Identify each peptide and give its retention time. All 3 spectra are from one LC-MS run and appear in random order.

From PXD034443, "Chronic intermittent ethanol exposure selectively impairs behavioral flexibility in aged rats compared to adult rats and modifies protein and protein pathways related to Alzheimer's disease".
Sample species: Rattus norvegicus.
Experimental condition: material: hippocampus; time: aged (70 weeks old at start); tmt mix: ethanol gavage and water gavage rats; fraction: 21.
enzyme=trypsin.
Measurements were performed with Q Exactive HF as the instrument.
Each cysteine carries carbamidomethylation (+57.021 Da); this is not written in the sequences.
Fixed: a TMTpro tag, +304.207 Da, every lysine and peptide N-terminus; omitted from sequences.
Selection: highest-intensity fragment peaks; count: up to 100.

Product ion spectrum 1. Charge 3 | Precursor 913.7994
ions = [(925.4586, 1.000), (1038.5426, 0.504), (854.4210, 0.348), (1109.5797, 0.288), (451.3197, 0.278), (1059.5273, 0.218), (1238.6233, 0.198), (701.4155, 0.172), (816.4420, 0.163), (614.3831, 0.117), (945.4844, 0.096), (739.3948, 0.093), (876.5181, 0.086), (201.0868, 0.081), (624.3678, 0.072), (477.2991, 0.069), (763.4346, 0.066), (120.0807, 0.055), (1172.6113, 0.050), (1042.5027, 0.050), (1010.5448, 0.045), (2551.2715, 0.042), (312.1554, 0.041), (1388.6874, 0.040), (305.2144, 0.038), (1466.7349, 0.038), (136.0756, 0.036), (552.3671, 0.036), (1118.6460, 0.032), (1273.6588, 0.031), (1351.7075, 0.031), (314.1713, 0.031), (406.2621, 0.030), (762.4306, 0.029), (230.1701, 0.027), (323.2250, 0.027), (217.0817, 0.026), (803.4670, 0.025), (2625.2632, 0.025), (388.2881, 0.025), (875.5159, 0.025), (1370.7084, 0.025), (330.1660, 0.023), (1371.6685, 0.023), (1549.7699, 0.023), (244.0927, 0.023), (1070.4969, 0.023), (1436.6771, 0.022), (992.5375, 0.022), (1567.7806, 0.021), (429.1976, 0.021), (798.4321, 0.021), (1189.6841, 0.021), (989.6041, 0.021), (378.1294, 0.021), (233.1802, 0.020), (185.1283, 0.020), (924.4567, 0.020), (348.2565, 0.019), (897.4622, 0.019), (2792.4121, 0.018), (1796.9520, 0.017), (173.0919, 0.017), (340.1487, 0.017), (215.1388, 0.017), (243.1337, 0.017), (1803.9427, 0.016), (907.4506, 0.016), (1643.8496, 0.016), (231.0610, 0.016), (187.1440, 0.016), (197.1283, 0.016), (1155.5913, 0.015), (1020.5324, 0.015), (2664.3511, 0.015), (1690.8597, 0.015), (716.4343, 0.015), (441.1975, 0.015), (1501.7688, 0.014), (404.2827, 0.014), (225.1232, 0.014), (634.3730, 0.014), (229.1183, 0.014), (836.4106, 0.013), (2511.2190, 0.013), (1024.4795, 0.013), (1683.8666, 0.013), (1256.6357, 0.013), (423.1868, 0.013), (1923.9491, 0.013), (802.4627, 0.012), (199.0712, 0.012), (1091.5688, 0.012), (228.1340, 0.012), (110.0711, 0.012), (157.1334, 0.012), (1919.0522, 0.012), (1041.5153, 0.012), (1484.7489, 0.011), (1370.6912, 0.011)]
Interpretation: TAFDDAIAELDTLNEDSYK
Conf.: very strong
Ions assigned: 120.0807 Imm-F; 136.0756 Imm-Y; 157.1334 AI-CO internal; 173.0919 AE-CO internal; 185.1283 AI internal; 187.1440 TL-CO internal; 197.1283 TL-H2O internal; 199.0712 DT-H2O internal; 201.0868 AE internal; 215.1388 TL internal; 217.0817 DT internal; 225.1232 EL-H2O internal; 228.1340 LN internal; 229.1183 LD internal; 231.0610 DD internal; 243.1337 EL internal; 244.0927 NE internal; 305.2144 intact tag; 312.1554 LDT-H2O internal; 314.1713 IAE internal; 330.1660 LDT internal; 378.1294 FDD internal; 406.2621 b1; 429.1976 AELD internal; 451.3197 y1; 477.2991 b2; 614.3831 y2; 624.3678 b3; 701.4155 y3; 739.3948 b4; 798.4321 y4-H2O; 816.4420 y4; 836.4106 b5-H2O; 854.4210 b5; 897.4622 a6; 907.4506 b6-H2O; 925.4586 b6; 945.4844 y5; 1010.5448 a7; 1020.5324 b7-H2O; 1038.5426 b7; 1041.5153 y6-H2O; 1042.5027 y6-NH3; 1059.5273 y6; 1091.5688 b8-H2O; 1109.5797 b8; 1155.5913 y7-NH3; 1172.6113 y7; 1238.6233 b9; 1256.6357 y8-NH3; 1273.6588 y8; 1351.7075 b10; 1371.6685 y9-NH3; 1388.6874 y9; 1466.7349 b11; 1484.7489 y10-NH3; 1501.7688 y10; 1549.7699 b12-H2O; 1567.7806 b12; 1923.9491 b15
Recorded at 98.8 min

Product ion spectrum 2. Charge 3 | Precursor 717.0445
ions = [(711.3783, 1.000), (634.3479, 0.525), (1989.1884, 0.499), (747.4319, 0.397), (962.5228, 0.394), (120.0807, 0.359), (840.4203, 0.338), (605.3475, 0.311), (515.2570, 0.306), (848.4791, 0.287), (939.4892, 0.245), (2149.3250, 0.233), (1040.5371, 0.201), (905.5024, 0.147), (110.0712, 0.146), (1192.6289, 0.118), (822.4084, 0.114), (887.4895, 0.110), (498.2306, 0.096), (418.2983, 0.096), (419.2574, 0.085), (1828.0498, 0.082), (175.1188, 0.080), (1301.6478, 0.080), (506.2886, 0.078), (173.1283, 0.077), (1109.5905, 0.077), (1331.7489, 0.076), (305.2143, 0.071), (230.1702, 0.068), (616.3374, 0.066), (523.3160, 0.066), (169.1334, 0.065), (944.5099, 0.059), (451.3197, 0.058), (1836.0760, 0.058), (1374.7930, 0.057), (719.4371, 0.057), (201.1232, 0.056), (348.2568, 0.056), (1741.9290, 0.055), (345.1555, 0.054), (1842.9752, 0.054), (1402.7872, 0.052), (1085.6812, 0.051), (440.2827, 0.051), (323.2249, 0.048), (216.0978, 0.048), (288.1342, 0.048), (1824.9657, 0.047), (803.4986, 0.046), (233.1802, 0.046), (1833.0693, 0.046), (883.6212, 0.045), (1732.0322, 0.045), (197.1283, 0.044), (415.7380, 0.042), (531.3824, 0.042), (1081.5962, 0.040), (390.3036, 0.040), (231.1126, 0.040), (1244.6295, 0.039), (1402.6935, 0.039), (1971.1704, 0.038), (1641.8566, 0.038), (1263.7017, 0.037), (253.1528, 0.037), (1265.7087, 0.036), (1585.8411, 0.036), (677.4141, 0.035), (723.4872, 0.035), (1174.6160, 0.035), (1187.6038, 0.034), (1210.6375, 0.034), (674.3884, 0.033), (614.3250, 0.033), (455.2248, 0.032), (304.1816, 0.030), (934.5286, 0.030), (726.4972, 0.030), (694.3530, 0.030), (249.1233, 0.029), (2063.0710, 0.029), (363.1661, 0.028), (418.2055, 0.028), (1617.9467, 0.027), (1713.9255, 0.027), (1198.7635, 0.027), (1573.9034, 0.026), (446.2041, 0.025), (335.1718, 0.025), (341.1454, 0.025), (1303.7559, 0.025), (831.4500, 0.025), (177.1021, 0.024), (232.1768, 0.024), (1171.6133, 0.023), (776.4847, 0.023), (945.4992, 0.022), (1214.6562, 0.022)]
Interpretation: NSQLTGGFTVEPVPDGAR
Conf.: very strong
Ions assigned: 120.0807 Imm-F; 169.1334 PV-CO internal; 173.1283 TV-CO internal; 175.1188 y1; 197.1283 PV internal; 201.1232 TV internal; 216.0978 SQ internal; 231.1126 FT-H2O internal; 249.1233 FT internal; 305.2143 intact tag; 341.1454 PDGA internal; 363.1661 TGGF internal; 418.2055 y4; 419.2574 b1; 498.2306 y5-NH3; 506.2886 b2; 515.2570 y5; 614.3250 y6; 616.3374 b3-H2O; 634.3479 b3; 694.3530 y7-NH3; 711.3783 y7; 719.4371 a4; 747.4319 b4; 831.4500 b5-NH3; 840.4203 y8; 848.4791 b5; 887.4895 b6-H2O; 905.5024 b6; 934.5286 a7; 939.4892 y9; 944.5099 b7-H2O; 945.4992 b7-NH3; 962.5228 b7; 1040.5371 y10; 1081.5962 a8; 1109.5905 b8; 1187.6038 y11; 1192.6289 b9-H2O; 1210.6375 b9; 1244.6295 y12; 1301.6478 y13; 1402.6935 y14; 1713.9255 b14-H2O
Recorded at 66.9 min

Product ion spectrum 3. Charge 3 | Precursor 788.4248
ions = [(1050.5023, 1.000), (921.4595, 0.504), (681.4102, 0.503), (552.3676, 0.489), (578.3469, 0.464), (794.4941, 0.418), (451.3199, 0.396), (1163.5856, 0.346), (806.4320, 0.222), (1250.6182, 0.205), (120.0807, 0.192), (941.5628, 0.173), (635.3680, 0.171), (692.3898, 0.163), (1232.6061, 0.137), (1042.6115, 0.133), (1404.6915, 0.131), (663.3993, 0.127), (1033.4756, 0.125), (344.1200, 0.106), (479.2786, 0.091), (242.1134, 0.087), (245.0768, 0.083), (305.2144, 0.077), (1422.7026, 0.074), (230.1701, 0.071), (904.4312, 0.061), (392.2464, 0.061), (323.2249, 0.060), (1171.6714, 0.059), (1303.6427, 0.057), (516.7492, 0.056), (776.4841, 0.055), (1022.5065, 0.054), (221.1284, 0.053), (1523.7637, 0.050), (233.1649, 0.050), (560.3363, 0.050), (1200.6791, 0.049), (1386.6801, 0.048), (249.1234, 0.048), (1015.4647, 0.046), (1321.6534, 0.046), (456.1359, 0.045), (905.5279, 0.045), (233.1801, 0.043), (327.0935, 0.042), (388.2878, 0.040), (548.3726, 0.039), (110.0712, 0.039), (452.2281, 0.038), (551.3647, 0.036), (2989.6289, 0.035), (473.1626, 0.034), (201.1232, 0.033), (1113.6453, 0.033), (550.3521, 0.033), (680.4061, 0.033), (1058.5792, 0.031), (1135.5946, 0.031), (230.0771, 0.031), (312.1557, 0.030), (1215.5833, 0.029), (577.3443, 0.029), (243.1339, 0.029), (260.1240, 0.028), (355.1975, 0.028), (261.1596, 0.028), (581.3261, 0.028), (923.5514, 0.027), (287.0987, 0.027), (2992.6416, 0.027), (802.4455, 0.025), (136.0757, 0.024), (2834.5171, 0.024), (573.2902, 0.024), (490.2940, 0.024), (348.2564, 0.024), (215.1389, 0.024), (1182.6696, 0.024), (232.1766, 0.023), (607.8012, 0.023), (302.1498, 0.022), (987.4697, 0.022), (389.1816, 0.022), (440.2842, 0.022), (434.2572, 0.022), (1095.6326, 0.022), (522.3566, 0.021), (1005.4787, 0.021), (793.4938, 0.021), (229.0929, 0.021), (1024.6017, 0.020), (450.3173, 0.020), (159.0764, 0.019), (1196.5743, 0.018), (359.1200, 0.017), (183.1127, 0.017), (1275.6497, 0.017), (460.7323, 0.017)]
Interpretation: SSVGGNDELSATFLETK
Conf.: very strong
Ions assigned: 120.0807 Imm-F; 159.0764 SA internal; 183.1127 LS-H2O internal; 201.1232 LS internal; 215.1389 EL-CO internal; 221.1284 TF-CO internal; 229.0929 GGN internal; 230.0771 ND internal; 233.1649 FL-CO internal; 242.1134 SAT-H2O internal; 243.1339 EL internal; 245.0768 DE internal; 249.1234 TF internal; 260.1240 SAT internal; 261.1596 FL internal; 287.0987 GND internal; 305.2144 intact tag; 344.1200 GGND internal; 359.1200 NDE internal; 392.2464 b1; 451.3199 y1; 479.2786 b2; 550.3521 a3; 552.3676 y2; 560.3363 b3-H2O; 578.3469 b3; 635.3680 b4; 663.3993 y3-H2O; 681.4102 y3; 692.3898 b5; 776.4841 y4-H2O; 794.4941 y4; 806.4320 b6; 904.4312 b7-NH3; 921.4595 b7; 923.5514 y5-H2O; 941.5628 y5; 1022.5065 a8; 1024.6017 y6-H2O; 1033.4756 b8-NH3; 1042.6115 y6; 1050.5023 b8; 1095.6326 y7-H2O; 1113.6453 y7; 1135.5946 a9; 1163.5856 b9; 1182.6696 y8-H2O; 1200.6791 y8; 1232.6061 b10-H2O; 1250.6182 b10; 1303.6427 b11-H2O; 1321.6534 b11; 1404.6915 b12-H2O; 1422.7026 b12
Recorded at 77.0 min